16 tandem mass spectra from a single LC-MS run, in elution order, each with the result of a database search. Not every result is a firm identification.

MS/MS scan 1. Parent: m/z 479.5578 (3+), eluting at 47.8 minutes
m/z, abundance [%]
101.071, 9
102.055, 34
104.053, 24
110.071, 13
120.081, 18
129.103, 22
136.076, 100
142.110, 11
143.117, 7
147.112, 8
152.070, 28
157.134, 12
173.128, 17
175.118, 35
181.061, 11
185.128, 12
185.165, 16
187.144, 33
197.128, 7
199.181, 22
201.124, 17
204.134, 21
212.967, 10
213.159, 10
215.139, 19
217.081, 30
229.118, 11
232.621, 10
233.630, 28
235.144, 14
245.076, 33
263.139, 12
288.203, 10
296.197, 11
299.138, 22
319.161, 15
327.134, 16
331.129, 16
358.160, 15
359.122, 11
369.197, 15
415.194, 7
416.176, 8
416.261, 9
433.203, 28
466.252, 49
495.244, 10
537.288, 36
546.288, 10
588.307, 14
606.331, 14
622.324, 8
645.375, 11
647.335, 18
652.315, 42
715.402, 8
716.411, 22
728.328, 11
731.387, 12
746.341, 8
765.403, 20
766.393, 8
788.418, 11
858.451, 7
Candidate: DEIATMETINN(deam)GK (0.98)
Formula: C58H97N15O25S; Precursor mass error: +1.0 ppm; Species: Bos taurus
Peak annotations:
ion	m/z
imm(E)	102.055
imm(M)	104.053
y1-H2O	129.103
y1	147.112
y2	204.134
a2	217.081
b2	245.076
y3	319.161
b3	358.160
y4-H2O	415.194
y4-NH3	416.176
y4	433.203
y5	546.288
y6	647.335
y12-H2O++	652.315

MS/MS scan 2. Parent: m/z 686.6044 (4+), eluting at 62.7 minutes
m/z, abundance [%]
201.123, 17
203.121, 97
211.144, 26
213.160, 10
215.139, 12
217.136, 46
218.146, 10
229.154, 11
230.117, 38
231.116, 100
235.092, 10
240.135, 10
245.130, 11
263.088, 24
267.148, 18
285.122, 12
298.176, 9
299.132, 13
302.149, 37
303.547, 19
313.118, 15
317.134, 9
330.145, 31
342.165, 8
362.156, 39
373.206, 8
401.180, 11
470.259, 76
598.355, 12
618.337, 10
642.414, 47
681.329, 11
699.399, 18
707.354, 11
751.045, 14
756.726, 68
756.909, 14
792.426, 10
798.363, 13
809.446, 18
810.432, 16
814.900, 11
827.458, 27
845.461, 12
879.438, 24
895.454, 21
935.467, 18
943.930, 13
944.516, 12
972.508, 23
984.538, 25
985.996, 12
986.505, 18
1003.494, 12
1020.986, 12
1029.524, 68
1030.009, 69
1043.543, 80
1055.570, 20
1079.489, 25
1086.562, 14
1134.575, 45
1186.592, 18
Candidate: VMMLPLSTIEDKEAEEVQTKPPEK with an M+1 precursor (0.99)
Formula: C119H200N28O41S2; Species: Bos taurus
Peak annotations:
ion	m/z
int(LS)	201.123
a2	203.121
int(LP)	211.144
int(TI)	215.139
int(ML-CO)	217.136
b2	231.116
int(MM-CO)	235.092
int(ML)	245.130
int(MM)	263.088
int(PLS)	298.176
b3	362.156
y3	373.206
y4	470.259
y5	598.355
y6	699.399
y20+++	756.726
y13++	756.909
y7-H2O	809.446
y7-NH3	810.432
y7	827.458
y16++	935.467
y17++	985.996
y17++ isotope	986.505
y18-NH3++	1020.986
y18++	1029.524
y9	1055.570
y20++	1134.575

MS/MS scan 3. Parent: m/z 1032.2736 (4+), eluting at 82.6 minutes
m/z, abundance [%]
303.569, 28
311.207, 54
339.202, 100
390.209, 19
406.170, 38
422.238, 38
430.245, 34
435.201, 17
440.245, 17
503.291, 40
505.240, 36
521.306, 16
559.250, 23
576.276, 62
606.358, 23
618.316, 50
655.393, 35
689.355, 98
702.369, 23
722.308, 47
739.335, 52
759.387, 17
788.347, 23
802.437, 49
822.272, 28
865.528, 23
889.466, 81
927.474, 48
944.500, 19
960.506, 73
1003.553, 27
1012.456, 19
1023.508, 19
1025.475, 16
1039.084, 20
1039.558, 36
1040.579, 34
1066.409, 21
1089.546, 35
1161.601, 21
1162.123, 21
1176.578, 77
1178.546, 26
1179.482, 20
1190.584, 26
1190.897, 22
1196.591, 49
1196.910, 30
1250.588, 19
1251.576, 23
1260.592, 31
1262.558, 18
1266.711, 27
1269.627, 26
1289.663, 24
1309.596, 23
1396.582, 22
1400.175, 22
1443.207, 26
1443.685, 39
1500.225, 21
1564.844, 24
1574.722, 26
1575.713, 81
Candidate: TVPAAVPGIC(pam)FLSGGM(ox)SEEDATLN(deam)LNAINLC(pam)PLPKPWK (0.30)
Peak annotations:
ion	m/z
b5-H2O	422.238
y3	430.245
b5	440.245
b6-H2O	521.306
y5	655.393
y7	865.528
y8	1039.558
y20++	1161.601
y32+++	1196.591
y10	1266.711
y22++	1269.627
y25++	1400.175
y26++	1443.685
y27++	1500.225
y13	1564.844

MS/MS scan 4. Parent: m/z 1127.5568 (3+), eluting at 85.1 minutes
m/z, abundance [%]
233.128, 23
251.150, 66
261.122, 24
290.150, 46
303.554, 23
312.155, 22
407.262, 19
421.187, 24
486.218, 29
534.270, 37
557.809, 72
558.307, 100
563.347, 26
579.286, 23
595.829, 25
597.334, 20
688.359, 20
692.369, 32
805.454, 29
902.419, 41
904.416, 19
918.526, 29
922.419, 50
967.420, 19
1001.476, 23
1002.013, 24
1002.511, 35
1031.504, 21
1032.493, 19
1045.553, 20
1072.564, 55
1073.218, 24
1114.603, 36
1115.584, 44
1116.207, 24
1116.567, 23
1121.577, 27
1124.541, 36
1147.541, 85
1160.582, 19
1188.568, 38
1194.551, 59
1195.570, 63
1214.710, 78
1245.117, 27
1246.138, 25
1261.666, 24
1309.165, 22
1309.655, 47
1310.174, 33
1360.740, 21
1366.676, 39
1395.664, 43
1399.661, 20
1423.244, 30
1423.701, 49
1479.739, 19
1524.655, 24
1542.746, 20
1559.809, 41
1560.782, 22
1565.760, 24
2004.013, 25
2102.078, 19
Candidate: LHGGVDILISNAAVSPFFGSLM(ox)DVPEEVWDK + a sodium ion in place of a proton (+21.982 Da) (site open) (0.40)
Peak annotations:
ion	m/z
b2	251.150
b6++	290.150
b6	579.286
b12++	595.829
b7	692.369
b8	805.454
y7	902.419
b9	918.526
y16++	967.420
y8	1001.476
y21++	1188.568
b13	1261.666
b14	1360.740
y13-H2O	1524.655
y29++	1565.760

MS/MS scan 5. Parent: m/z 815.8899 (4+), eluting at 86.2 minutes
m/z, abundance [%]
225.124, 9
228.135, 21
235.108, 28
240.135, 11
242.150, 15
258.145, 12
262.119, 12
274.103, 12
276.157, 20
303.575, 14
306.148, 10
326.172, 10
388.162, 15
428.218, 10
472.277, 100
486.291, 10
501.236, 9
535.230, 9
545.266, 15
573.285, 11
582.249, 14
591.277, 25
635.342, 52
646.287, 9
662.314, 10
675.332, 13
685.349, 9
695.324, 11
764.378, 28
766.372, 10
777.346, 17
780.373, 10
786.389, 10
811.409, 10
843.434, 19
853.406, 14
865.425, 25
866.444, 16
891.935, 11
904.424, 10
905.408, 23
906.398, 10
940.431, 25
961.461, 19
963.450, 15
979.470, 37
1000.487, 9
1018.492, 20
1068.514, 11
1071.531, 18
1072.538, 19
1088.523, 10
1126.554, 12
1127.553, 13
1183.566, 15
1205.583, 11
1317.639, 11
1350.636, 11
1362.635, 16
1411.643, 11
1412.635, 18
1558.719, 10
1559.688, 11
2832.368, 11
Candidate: AYAGDIAN(deam)QLASDAVQIFGGNGFNTEYPVEK (0.95)
Formula: C145H214N36O50; Precursor mass error: -0.1 ppm; Species: Bos taurus
Peak annotations:
ion	m/z
int(VQ)	228.135
b2	235.108
int(QL)	242.150
y2-H2O	258.145
int(FN)	262.119
int(ASD)	274.103
y2	276.157
b3	306.148
int(PVE)	326.172
int(IAN(deam)Q)	428.218
y4	472.277
b6	591.277
y5	635.342
b7	662.314
y6	764.378
b8	777.346
y7	865.425
y16-NH3++	891.935
b9	905.408
y8-H2O	961.461
y8	979.470
b10-H2O	1000.487
b10	1018.492
b11-H2O	1071.531
b11-H2O isotope	1072.538
y9	1126.554
y9 isotope	1127.553
y10	1183.566
b14	1362.635
y13	1411.643
y13 isotope	1412.635
y14	1558.719

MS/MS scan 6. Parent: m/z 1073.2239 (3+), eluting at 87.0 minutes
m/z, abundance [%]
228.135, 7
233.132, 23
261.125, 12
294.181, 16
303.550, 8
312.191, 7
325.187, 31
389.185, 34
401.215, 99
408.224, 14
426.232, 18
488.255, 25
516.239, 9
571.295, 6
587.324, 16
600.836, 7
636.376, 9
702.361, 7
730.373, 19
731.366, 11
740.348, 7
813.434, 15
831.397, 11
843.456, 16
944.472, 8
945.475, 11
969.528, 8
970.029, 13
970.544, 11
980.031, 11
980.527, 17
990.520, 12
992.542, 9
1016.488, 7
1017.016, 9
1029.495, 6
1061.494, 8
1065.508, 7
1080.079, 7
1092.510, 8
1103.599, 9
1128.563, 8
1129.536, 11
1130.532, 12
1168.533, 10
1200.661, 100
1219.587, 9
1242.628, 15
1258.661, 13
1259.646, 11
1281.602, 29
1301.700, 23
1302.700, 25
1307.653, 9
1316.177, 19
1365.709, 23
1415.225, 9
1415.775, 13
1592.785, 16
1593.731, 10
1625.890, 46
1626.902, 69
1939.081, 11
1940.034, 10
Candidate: M(ox)IQVVDEIDSIPTLPNLTPLFITIDPER, carrying a sodium ion in place of a proton (+21.982 Da) at an undetermined site (0.90)
Species: Bos taurus
Peak annotations:
ion	m/z
int(QV)	228.135
a2	233.132
b2	261.125
int(IPT-H2O)	294.181
int(IPT)	312.191
b3-CH4SO	325.187
b3	389.185
y3	401.215
int(TLPN)	426.232
b4	488.255
y4	516.239
b5	587.324
y10++	600.836
b6	702.361
y6	730.373
y14++	813.434
b7	831.397
y7	843.456
b8	944.472
y8	990.520
y9	1103.599
b10	1168.533
y10	1200.661
y22++	1258.661
b11	1281.602
y11	1301.700
y11 isotope	1302.700
y23-NH3++	1307.653
y23++	1316.177
y24++	1365.709
y25++	1415.225
b14	1592.785
y14	1625.890
y14 isotope	1626.902

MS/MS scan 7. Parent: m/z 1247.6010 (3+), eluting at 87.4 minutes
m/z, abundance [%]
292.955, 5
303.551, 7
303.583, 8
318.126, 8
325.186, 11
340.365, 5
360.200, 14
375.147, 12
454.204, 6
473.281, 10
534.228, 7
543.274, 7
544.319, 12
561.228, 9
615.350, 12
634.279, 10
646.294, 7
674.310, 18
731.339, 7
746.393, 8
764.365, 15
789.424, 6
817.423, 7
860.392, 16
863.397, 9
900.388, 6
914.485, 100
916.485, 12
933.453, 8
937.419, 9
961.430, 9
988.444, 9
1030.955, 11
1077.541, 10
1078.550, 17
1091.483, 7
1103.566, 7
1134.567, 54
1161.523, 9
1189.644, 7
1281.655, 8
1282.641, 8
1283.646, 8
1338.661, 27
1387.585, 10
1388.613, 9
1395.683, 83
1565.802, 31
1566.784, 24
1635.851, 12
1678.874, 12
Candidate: MWGWLWTEAGAQSELENALGIGGFGYPAMAAINAR with an M+2 precursor (0.95)
Formula: C170H248N44O48S2; Species: Bos taurus
Peak annotations:
ion	m/z
b2	318.126
y3	360.200
b3	375.147
y4	473.281
int(WGWL)	543.274
y5	544.319
b4	561.228
y6	615.350
b5	674.310
y7	746.393
y8	817.423
b6	860.392
y9	914.485
b7	961.430
y10	1077.541
y10 isotope	1078.550
y11	1134.567
b9	1161.523
y12	1281.655
y13	1338.661
y14	1395.683
y16	1565.802
y17	1678.874

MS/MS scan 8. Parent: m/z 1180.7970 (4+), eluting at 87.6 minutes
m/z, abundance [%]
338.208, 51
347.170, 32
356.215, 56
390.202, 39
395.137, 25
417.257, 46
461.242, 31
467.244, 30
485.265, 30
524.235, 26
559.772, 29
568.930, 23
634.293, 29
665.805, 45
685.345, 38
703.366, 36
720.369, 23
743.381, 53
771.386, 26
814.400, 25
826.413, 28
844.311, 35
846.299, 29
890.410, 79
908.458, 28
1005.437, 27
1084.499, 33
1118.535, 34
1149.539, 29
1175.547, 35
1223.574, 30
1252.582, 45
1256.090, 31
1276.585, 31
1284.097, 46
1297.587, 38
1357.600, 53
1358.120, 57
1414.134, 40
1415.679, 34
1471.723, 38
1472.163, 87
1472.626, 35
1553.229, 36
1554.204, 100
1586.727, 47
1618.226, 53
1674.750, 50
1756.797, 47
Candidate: ELLEFAQFGC(pam)YLEYDLFGTELFHYQFNPDIDM(ox)PNDNKR with an M+1 precursor (0.55); or ELLEFAQFGC(pam)YLEYDLFGTELFHYQFN(deam)PDIDM(ox)PNDNKR (0.25); or ELLEFAQFGC(pam)YLEYDLFGTELFHYQ(deam)FNPDIDM(ox)PNDNKR (0.05)
Species: Bos taurus
Peak annotations under the best match:
ion	m/z
b3-H2O	338.208
int(FAQ)	347.170
b3	356.215
int(LEF)	390.202
int(GC(pam)Y)	395.137
y3	417.257
int(LEFA)	461.242
b4-H2O	467.244
b4	485.265
y9++	559.772
y11++	665.805
b6-H2O	685.345
b6	703.366
y6	743.381
b7-NH3	814.400
y7-CH4SO	826.413
y7	890.410
y8	1005.437
y9	1118.535
y21++	1284.097
y22++	1357.600
y23++	1414.134
y25++	1553.229

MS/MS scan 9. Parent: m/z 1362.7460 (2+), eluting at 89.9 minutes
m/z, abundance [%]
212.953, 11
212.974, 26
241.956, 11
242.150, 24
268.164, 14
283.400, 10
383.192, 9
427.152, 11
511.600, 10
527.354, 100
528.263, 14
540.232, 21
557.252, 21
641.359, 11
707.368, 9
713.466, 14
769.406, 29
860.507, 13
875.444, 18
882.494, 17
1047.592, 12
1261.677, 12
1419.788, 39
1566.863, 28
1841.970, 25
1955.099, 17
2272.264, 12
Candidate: LQEAN(deam)LVIFQFPLYWFSVPAVLK with an M+1 precursor (0.90)
Formula: C136H199N27O32; Species: Bos taurus
Peak annotations:
ion	m/z
b2	242.150
int(VPA)	268.164
y5	527.354
b5-NH3	540.232
b5	557.252
y7	713.466
b7	769.406
b8	882.494
y12	1419.788
y13	1566.863
y15	1841.970
y16	1955.099

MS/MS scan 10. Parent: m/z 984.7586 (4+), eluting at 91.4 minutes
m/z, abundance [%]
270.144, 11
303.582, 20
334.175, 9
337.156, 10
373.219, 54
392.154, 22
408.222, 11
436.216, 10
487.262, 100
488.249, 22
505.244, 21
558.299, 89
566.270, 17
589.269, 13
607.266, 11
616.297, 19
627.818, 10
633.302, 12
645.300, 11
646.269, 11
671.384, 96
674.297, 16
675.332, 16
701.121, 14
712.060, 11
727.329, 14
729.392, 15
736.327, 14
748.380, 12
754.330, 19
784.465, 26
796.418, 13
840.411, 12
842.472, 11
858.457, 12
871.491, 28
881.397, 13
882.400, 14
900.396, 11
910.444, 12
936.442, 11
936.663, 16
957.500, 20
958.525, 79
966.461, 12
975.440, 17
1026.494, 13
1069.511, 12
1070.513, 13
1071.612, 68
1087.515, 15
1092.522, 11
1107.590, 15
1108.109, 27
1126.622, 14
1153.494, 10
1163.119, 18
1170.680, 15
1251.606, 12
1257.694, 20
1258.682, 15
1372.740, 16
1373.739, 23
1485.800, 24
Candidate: TVDQYFYGIYNNIQPAGVQYILDSVISSLLANPTR with an M+3 precursor (0.70); or TVDQYFYGIYNN(deam)IQPAGVQYILDSVISSLLANPTR with an M+2 precursor (0.10); or TVDQYFYGIYN(deam)NIQPAGVQYILDSVISSLLANPTR with an M+2 precursor (0.05)
Species: Bos taurus
Peak annotations under the best match:
ion	m/z
int(YGI)	334.175
y3	373.219
int(YNN)	392.154
y4	487.262
y5	558.299
b5-H2O	589.269
b5	607.266
y6	671.384
b6-H2O	736.327
b6	754.330
y7	784.465
y8	871.491
y9	958.525
b9-H2O	1069.511
b9-H2O isotope	1070.513
y10	1071.612
b9	1087.515
y21++	1107.590
y22-NH3++	1163.119
y11	1170.680
y12	1257.694
y13	1372.740
y13 isotope	1373.739
y14	1485.800

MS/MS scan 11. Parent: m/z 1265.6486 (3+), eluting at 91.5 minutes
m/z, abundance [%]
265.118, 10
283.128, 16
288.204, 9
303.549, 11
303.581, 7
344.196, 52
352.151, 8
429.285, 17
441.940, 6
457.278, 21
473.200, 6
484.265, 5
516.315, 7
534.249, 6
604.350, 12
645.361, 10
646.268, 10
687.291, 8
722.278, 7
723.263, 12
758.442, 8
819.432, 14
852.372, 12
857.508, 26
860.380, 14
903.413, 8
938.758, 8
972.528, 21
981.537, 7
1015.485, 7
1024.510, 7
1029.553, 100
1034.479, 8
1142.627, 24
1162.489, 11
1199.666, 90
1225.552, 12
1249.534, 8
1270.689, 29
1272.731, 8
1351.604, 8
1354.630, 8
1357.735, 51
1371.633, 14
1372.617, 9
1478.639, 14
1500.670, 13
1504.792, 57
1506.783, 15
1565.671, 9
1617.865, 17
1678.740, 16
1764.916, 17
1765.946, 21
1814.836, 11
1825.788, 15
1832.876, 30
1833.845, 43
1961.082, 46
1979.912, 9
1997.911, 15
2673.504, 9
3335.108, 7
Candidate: EGYENFFDKLQQYGIPVFIFSAGIGDVLEEVIR with an M+2 precursor (0.85); or EGYENFFDKLQQ(deam)YGIPVFIFSAGIGDVLEEVIR with an M+1 precursor (0.10); or EGYENFFDKLQ(deam)QYGIPVFIFSAGIGDVLEEVIR with an M+1 precursor (0.05)
Formula: C178H262N40O52; Species: Bos taurus
Peak annotations under the best match:
ion	m/z
y2	288.204
int(PVF)	344.196
y4	516.315
int(PVFIF)	604.350
y5	645.361
b6-H2O	722.278
b6-NH3	723.263
y6	758.442
y7	857.508
b14++	860.380
y8	972.528
y9	1029.553
y10	1142.627
y11	1199.666
b10-H2O	1225.552
y12	1270.689
y13	1357.735
b11	1371.633
y14	1504.792
y15	1617.865
b15-H2O	1814.836
b15	1832.876
y18	1961.082

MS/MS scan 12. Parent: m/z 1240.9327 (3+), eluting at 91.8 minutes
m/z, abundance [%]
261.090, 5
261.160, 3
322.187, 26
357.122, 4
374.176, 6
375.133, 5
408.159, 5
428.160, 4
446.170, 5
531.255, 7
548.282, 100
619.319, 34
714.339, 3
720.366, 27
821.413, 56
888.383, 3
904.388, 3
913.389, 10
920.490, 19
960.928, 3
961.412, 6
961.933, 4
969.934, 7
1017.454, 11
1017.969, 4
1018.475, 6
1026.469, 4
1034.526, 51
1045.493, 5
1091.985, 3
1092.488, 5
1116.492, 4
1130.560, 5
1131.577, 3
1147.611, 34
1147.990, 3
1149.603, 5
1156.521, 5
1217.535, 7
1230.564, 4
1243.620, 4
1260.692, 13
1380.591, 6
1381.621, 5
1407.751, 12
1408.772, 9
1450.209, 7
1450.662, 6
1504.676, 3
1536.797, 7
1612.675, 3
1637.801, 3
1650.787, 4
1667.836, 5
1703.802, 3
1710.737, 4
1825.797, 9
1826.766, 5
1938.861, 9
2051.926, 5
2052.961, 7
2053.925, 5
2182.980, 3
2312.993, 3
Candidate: ENMAYTVEC(pam)LRDDVDILMEFLLNVTTAPEFR with an M+2 precursor (0.98)
Formula: C163H256N40O53S3
Peak annotations:
ion	m/z
int(ME)	261.090
int(FL)	261.160
y2	322.187
b3-H2O	357.122
int(LME)	374.176
b3	375.133
int(MEF)	408.159
b4-H2O	428.160
b4	446.170
y4-NH3	531.255
y4	548.282
y5	619.319
y6	720.366
y7	821.413
b15-H2O++	904.388
b15++	913.389
y8	920.490
b16-H2O++	960.928
b16-NH3++	961.412
b16++	969.934
b17-H2O++	1017.454
b17-NH3++	1017.969
b17-NH3++ isotope	1018.475
b17++	1026.469
y9	1034.526
b18++	1091.985
b18++ isotope	1092.488
y10	1147.611
b19-NH3++	1147.990
b19++	1156.521
y11	1260.692
b11	1381.621
y12	1407.751
y13	1536.797
y14	1667.836
b14	1710.737
b15	1825.797
b16	1938.861
b17	2051.926
b18	2182.980

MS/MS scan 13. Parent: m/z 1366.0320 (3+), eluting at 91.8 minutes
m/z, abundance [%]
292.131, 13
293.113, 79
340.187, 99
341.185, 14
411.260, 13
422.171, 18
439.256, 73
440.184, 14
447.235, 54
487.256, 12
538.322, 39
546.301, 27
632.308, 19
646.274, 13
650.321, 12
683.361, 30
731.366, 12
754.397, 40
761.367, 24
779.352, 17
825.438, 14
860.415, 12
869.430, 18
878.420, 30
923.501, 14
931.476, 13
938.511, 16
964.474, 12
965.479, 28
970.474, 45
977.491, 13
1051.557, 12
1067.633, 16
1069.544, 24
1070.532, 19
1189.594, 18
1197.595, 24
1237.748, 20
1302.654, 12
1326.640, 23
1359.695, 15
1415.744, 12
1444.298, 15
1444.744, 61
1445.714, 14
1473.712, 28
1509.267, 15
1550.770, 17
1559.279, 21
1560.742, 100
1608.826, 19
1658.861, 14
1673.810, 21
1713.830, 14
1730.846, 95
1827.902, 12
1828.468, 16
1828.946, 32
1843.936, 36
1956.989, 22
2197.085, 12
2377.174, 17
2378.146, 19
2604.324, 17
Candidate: EYFPIEVVTEGLLNIYQELLGLSFEQVTDAHVWNK with an M+2 precursor (0.90); or EYFPIEVVTEGLLN(deam)IYQELLGLSFEQVTDAHVWNK with an M+1 precursor (0.05)
Formula: C191H285N43O57; Species: Bos taurus
Peak annotations under the best match:
ion	m/z
int(YQ)	292.131
b2	293.113
int(PIE)	340.187
b3-H2O	422.171
int(PIEV)	439.256
b3	440.184
y3	447.235
int(FPIE)	487.256
int(PIEVV)	538.322
y4	546.301
b5-H2O	632.308
b5	650.321
y5	683.361
y6	754.397
b6	779.352
b7-H2O	860.415
y7	869.430
b7	878.420
y8	970.474
b8	977.491
y9	1069.544
b10-H2O	1189.594
y10	1197.595
y22++	1302.654
y11	1326.640
p-NH3+++	1359.695
y24++	1415.744
y12	1473.712
y27-NH3++	1550.770
y27++	1559.279
y13	1560.742
y28++	1608.826
y14	1673.810
y15-NH3	1713.830
y15	1730.846
y16	1843.936
y17	1956.989
y19-NH3	2197.085
y20	2377.174
y22	2604.324

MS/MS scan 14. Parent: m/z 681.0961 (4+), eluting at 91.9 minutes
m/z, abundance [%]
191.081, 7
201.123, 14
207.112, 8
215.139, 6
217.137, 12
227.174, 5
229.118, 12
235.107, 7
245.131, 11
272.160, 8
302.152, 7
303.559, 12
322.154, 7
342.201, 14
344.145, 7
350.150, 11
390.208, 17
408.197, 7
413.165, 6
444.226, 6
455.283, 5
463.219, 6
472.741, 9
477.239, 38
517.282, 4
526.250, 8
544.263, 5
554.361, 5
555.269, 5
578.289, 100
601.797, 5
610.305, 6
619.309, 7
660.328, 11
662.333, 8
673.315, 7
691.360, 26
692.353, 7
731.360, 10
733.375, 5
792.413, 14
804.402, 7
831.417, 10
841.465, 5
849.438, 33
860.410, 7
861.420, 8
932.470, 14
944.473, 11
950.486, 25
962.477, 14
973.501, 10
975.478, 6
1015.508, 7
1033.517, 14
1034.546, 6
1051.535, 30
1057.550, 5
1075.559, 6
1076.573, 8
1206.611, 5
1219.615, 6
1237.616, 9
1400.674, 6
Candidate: FSLDDLLTGIMLYWTTGTITSSQR with an M+2 precursor (0.99)
Formula: C122H191N29O39S; Species: Bos taurus
Peak annotations:
ion	m/z
int(SL)	201.123
a2	207.112
int(LT)	215.139
int(IM-CO)	217.137
int(LL)	227.174
int(LD)	229.118
b2	235.107
int(IM)	245.131
int(LTG)	272.160
int(GIM)	302.152
int(YW-CO)	322.154
int(DLL)	342.201
int(LDD)	344.145
int(YW)	350.150
y3	390.208
b4	463.219
y4	477.239
y5	578.289
y11-H2O++	610.305
y11++	619.309
b6-H2O	673.315
y6	691.360
y7	792.413
b7	804.402
y8-H2O	831.417
y8	849.438
y9-H2O	932.470
b9-H2O	944.473
y9	950.486
b9	962.477
y10-H2O	1033.517
y10	1051.535
b10-H2O	1057.550
b10	1075.559
b11	1206.611
y11-H2O	1219.615
y11	1237.616
y12	1400.674

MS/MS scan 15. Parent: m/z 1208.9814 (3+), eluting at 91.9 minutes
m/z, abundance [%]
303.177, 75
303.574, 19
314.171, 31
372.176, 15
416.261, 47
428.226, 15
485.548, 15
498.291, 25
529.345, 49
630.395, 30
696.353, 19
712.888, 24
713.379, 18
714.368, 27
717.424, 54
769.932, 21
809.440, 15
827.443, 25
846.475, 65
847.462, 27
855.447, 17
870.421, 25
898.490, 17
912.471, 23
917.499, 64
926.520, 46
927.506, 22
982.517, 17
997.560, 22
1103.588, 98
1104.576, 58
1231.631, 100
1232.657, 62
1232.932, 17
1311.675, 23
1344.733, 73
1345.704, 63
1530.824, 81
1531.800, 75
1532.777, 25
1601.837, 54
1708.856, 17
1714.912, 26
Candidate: LEAALSELVANAELLEELLAWIQWAESTLIQR with an M+2 precursor (0.95)
Formula: C165H264N40O51; Species: Bos taurus
Peak annotations:
ion	m/z
y2	303.177
b3	314.171
int(LEE)	372.176
y3	416.261
int(WIQ)	428.226
b5	498.291
y4	529.345
y5	630.395
b7-H2O	696.353
b7	714.368
y6	717.424
b8-H2O	809.440
b8	827.443
y7	846.475
y8	917.499
b9	926.520
b10	997.560
y9	1103.588
y10	1231.631
b13	1311.675
y11	1344.733
y12	1530.824
y13	1601.837
y14	1714.912

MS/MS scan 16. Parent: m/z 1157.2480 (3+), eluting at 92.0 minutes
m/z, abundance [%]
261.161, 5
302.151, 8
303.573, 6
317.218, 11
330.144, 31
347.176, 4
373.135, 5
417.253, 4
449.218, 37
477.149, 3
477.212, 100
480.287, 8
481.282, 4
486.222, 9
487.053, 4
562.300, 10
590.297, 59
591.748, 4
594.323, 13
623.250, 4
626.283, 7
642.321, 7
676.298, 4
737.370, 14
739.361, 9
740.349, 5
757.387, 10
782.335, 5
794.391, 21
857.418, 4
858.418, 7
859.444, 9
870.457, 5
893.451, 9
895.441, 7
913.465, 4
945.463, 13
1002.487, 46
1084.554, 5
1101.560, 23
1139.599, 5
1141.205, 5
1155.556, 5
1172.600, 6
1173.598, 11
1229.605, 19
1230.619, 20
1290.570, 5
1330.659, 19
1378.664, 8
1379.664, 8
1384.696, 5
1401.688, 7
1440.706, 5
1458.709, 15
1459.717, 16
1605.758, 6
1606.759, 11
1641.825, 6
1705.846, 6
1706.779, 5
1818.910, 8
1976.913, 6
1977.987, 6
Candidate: Q(deam)FAFLFGVDEQLLSALVMGATGAVGSTYNYLGK with an M+1 precursor (0.65); or QFAFLFGVDEQ(deam)LLSALVMGATGAVGSTYNYLGK with an M+1 precursor (0.20)
Species: Bos taurus
Peak annotations under the best match:
ion	m/z
int(FL)	261.161
y3	317.218
b3-H2O	330.144
int(DEQ)	373.135
b4-H2O	477.212
y4	480.287
int(DEQL)	486.222
b5-H2O	590.297
y5	594.323
b6-H2O	737.370
y6-NH3	740.349
y6	757.387
b7-H2O	794.391
b8-H2O	893.451
y8	945.463
y9	1002.487
y22-H2O++	1084.554
y10	1101.560
b10	1155.556
y11	1172.600
y11 isotope	1173.598
y12	1229.605
y12 isotope	1230.619
y13	1330.659
b12-H2O	1378.664
b12-NH3	1379.664
y14-NH3	1384.696
y14	1401.688
y15-H2O	1440.706
y15	1458.709
y15 isotope	1459.717

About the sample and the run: In terms of species, the sample is from Bos taurus. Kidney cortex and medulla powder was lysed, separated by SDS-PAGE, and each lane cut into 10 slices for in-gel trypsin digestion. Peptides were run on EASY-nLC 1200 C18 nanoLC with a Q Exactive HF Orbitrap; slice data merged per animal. Sample details: strain: German Holstein; material: kidney cortex and medulla; medium: total mixed ration, 15% crude protein. Proteins were digested with trypsin. The peptides were measured on Q Exactive HF.